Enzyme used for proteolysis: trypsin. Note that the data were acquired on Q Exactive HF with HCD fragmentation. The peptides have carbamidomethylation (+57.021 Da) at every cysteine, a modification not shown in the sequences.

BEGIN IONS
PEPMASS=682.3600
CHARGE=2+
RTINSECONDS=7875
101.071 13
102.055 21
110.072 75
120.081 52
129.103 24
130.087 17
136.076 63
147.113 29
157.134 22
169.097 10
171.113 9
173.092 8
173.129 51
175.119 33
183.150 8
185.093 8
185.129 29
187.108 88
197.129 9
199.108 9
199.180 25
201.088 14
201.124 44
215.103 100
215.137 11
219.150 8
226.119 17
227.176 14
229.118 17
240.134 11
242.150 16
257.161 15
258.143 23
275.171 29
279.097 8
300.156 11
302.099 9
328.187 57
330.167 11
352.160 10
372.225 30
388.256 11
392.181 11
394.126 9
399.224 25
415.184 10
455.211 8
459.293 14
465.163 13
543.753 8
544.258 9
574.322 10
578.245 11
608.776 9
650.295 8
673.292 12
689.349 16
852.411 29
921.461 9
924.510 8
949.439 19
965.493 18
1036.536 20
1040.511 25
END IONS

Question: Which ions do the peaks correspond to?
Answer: {"101.071": "Q immonium", "129.103": "y(1)-H2O", "130.087": "y(1)-NH3", "136.076": "Y immonium", "147.113": "y(1)", "157.134": "internal LA-CO", "185.129": "internal LA", "187.108": "a(2)", "215.103": "b(2)", "242.150": "internal IQ", "257.161": "y(2)-H2O", "258.143": "y(2)-NH3", "275.171": "y(2)", "279.097": "internal YD", "300.156": "internal DAI", "302.099": "internal DDA", "328.187": "b(3)", "388.256": "y(3)", "392.181": "internal LYD", "394.126": "internal YDD", "399.224": "b(4)", "415.184": "internal DDAI", "459.293": "y(4)", "465.163": "internal YDDA", "574.322": "y(5)", "689.349": "y(6)", "852.411": "y(7)", "965.493": "y(8)", "1036.536": "y(9)"}

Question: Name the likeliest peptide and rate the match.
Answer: DVLALYDDAIQK
P(correct): 0.99

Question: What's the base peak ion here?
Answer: The ion observed at m/z 215.103 is b(2). It represents the first 2 residues (DV), charge 1+.

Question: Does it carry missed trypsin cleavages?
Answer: Count: 0.

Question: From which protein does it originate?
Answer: Signal transducing adapter molecule 1 (stam-1, O01498, Caenorhabditis elegans), residues 362 to 373.

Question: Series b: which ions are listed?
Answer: b2, b3 and b4.